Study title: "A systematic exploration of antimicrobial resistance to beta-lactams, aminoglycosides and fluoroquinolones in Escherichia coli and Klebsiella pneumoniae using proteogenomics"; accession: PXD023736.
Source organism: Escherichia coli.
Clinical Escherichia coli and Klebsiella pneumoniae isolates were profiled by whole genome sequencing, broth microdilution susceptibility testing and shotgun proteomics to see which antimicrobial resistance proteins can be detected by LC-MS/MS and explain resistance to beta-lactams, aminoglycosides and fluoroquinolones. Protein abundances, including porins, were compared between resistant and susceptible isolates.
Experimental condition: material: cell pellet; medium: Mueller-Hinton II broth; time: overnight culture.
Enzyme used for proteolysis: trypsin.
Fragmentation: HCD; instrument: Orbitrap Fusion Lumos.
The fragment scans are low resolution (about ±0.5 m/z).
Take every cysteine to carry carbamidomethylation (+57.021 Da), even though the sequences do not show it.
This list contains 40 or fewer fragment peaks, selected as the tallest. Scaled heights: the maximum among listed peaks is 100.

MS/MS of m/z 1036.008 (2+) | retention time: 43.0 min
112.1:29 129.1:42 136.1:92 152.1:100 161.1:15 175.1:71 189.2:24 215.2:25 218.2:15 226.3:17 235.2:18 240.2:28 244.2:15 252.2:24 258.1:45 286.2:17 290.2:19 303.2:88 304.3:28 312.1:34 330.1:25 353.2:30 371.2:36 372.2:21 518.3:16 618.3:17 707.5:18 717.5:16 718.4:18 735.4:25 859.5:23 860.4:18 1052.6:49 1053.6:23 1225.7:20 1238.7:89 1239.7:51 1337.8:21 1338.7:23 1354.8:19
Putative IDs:
1. GMLTTDVESYDKLSLDQR (prob. 90%)
Theoretical neutral mass: 2069.9939 Da
Matched intensity: 28%
Protein: Low-affinity inorganic phosphate transporter PitA (pitA, P0AFJ9)
Position in protein: 320-337
Protein's organism: Escherichia coli
Interpreted peaks:
112.1 29 unassigned
129.1 42 unassigned
136.1 92 immonium Y
152.1 100 unassigned
161.1 15 a2
175.1 71 y1
189.2 24 b2
215.2 25 unassigned
218.2 15 unassigned
226.3 17 unassigned
235.2 18 unassigned
240.2 28 unassigned
244.2 15 unassigned
252.2 24 unassigned
258.1 45 unassigned
286.2 17 y2-NH3
290.2 19 unassigned
303.2 88 y2
304.3 28 unassigned
312.1 34 unassigned
330.1 25 unassigned
353.2 30 unassigned
371.2 36 unassigned
372.2 21 unassigned
518.3 16 unassigned
618.3 17 y5
707.5 18 unassigned
717.5 16 unassigned
718.4 18 b7
735.4 25 unassigned
859.5 23 y7
860.4 18 unassigned
1052.6 49 unassigned
1053.6 23 unassigned
1225.7 20 unassigned
1238.7 89 unassigned
1239.7 51 unassigned
1337.8 21 unassigned
1338.7 23 unassigned
1354.8 19 unassigned